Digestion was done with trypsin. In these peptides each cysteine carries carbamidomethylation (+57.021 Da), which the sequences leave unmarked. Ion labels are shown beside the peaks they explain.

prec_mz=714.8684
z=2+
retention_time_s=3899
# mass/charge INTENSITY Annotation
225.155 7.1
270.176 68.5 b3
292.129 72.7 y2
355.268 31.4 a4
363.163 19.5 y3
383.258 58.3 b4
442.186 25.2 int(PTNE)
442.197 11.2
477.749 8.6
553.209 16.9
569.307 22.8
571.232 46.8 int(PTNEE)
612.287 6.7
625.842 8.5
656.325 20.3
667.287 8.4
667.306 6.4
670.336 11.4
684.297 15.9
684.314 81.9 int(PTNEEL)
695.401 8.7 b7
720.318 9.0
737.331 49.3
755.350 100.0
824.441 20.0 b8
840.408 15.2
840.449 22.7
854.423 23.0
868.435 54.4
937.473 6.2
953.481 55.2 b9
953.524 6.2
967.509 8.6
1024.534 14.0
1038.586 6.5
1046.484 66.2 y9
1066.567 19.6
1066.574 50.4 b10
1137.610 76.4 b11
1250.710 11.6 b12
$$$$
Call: VAVIPTNEELAIC
Probability: 0.99
Formula: C62H105N15O21S
Precursor mass error: -7.5 ppm
Bonds covered: 8 of 12
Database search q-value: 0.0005